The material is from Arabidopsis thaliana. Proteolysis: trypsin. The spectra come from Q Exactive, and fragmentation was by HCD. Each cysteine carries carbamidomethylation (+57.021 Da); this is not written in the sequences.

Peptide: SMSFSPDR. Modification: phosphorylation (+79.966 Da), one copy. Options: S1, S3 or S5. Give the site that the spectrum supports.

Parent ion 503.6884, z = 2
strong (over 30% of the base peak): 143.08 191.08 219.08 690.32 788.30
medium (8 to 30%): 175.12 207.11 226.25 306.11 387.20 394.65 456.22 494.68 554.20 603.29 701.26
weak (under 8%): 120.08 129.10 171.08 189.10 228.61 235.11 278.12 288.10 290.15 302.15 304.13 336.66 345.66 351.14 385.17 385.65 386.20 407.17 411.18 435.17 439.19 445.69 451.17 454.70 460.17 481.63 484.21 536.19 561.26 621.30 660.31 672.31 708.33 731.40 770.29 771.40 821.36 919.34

The site turns out to be S5: SMSFS(ph)PDR. Fits S5, not S3: b3 at 306.11, y4 at 554.20 and y5 at 701.26. S5 accounts for b2 at 219.08, y4 at 554.20 and y6 at 788.30, which S1 cannot do.

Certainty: 99%
Assigned peaks:
120.08 imm. F
175.12 y1
191.08 a2
207.11 internal SF-28
219.08 b2
228.61 y4-98(2+)
235.11 internal SF
278.12 a3
288.10 b3-18
290.15 y2
302.15 y5-98(2+)
306.11 b3
345.66 y6-98(2+)
351.14 y5(2+)
385.65 y6-18(2+)
387.20 y3
394.65 y6(2+)
411.18 y7-98(2+)
435.17 b4-18
451.17 y7-18(2+)
454.70 precursor-98(2+)
456.22 y4-98
460.17 y7(2+)
494.68 precursor-18(2+)
536.19 y4-18
554.20 y4
603.29 y5-98
690.32 y6-98
701.26 y5
770.29 y6-18
788.30 y6
821.36 y7-98
919.34 y7